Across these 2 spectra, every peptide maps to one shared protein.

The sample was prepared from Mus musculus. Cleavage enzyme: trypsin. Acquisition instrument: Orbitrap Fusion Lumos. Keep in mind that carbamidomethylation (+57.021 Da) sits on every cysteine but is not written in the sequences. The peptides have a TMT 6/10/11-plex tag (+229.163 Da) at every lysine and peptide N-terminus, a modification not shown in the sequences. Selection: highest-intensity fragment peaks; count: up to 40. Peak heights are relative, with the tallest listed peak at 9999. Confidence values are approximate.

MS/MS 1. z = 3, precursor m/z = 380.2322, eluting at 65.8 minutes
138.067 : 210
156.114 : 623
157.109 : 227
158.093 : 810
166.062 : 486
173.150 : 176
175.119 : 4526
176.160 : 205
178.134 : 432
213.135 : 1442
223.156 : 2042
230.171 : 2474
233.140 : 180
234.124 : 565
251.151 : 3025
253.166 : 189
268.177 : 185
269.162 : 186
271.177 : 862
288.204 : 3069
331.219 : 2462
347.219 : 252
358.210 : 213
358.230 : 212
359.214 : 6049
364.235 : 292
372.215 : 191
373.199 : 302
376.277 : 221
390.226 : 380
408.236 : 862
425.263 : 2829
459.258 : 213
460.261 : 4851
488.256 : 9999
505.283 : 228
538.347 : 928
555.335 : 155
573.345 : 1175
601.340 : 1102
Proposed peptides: {"EEILHLR": "99%"}
Annotation:
157.11,y1-H2O
158.09,y1-NH3
175.12,y1
213.14,y3^2
223.16,internal LH-CO
230.17,tag ion
251.15,internal LH
271.18,y2-NH3
288.20,y2
331.22,a1
359.21,b1
364.24,internal ILH
408.24,y3-NH3
425.26,y3
460.26,a2
488.26,b2
538.35,y4
573.35,a3
601.34,b3

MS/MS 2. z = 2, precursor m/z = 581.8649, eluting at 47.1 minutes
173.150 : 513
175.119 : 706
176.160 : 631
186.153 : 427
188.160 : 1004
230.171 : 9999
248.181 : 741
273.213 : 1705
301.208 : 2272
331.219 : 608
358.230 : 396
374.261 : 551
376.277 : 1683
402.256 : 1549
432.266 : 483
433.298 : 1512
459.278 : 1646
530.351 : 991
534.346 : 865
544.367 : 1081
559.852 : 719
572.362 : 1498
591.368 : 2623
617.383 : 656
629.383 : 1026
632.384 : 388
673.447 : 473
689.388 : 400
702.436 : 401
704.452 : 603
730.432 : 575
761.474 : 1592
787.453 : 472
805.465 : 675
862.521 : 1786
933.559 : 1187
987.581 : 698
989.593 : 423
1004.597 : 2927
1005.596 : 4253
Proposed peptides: {"ATGLGTGK": "99%"}
Annotation:
230.17,tag ion
273.21,a1
301.21,b1
374.26,a2
376.28,y1
402.26,b2
433.30,y2
459.28,b3
534.35,y3
544.37,a4
572.36,b4
591.37,y4
629.38,b5
702.44,a6
704.45,y5
730.43,b6
761.47,y6
787.45,b7
862.52,y7

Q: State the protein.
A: Huntingtin-associated protein 1 (Hap1, O35668).

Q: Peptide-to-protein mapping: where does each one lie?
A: ATGLGTGK (90-97), EEILHLR (193-199).

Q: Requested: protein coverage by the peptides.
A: Coverage = 15/628 residues = 2%.